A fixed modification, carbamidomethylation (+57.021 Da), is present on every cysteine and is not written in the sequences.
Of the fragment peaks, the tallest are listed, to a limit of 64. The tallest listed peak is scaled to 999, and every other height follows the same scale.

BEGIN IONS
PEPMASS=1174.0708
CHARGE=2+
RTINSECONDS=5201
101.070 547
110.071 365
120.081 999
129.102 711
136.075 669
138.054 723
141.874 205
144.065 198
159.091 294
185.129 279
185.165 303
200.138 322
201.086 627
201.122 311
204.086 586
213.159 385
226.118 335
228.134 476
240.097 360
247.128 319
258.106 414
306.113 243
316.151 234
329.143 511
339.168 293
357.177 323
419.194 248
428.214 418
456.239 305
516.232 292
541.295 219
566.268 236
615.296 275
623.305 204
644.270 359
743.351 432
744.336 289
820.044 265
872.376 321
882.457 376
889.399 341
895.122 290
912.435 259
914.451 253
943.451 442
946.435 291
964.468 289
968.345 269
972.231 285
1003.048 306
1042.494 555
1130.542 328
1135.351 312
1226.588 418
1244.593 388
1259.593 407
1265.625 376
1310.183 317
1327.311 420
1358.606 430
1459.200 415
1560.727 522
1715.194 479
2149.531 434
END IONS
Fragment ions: y2 +LD = 247.13 | b3 +SMS = 306.11 | b4 +L = 419.19 | b8 = 889.40 | b9 +G = 946.44 | b11 +LA = 1130.54 | b12 +E = 1259.59 | b15 +VSD = 1560.73 | y4-H2O = 456.24 | b7-H2O = 743.35 | b7-NH3 = 744.34 | b8-NH3 = 872.38 | b10-NH3 = 1042.49 | Q immonium = 101.07
Best hit: SMSLLDNQGLAEVSDIAEQVLD
ID confidence: highly likely, 90%
Mods: none
Formula: C98H163N25O39S
Calculated monoisotopic mass: 2346.1261 Da
Matched intensity: 21%
Species: Mus musculus
Neutral mass: 2346.127 Da
Order not fixed by the main ion series: S1-S3, L5-Q8, L10-A11, V13-D15, I16-V20, L21-D22

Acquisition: The sample was obtained from Mus musculus. Experimental condition: extract: 80% acetonitrile supernatant, HLB solid phase extraction, reduced and alkylated peptides. Prep note: protease digestion skipped. For these measurements the instrument was Q Exactive.